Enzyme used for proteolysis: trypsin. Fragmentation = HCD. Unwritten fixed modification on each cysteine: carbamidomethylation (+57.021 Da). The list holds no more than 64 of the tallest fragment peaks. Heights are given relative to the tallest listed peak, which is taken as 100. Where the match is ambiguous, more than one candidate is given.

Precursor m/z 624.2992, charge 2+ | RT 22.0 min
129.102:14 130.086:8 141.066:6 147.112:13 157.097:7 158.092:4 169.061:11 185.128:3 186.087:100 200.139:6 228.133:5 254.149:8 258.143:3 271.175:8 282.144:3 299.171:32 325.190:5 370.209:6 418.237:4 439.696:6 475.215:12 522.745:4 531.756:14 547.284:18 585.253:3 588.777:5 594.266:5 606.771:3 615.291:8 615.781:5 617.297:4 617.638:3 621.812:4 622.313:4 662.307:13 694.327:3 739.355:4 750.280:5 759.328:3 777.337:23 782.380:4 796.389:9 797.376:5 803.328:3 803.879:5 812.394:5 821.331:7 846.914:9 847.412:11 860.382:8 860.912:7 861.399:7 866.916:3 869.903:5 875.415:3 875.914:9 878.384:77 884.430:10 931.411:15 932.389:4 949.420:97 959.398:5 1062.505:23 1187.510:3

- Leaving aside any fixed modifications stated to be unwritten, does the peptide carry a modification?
  Negative.

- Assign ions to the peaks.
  {"147.112": "y1", "418.237": "y3", "547.284": "y4", "662.307": "y5", "777.337": "y6", "878.384": "y7", "439.696": "y7^2", "949.420": "y8", "475.215": "y8^2", "1062.505": "y9", "531.756": "y9^2", "588.777": "y10^2", "186.087": "b2", "299.171": "b3", "370.209": "b4", "129.102": "y1-H2O", "130.086": "y1-NH3", "759.328": "y6-H2O", "931.411": "y8-H2O", "932.389": "y8-NH3", "169.061": "b2-NH3", "282.144": "b3-NH3", "158.092": "a2", "271.175": "a3", "615.291": "parent-H2O^2", "615.781": "parent-NH3^2", "185.128": "int(IA)", "200.139": "int(NI-CO)", "228.133": "int(NI)"}

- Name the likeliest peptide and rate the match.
  ANIATDDERDK
Posterior probability: 0.99

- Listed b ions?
  b2, b3 and b4.

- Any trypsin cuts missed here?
  1; cleavage was missed after R9.

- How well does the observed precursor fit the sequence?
  Referenced to the computed m/z of 624.2968, the error is +3.9 ppm.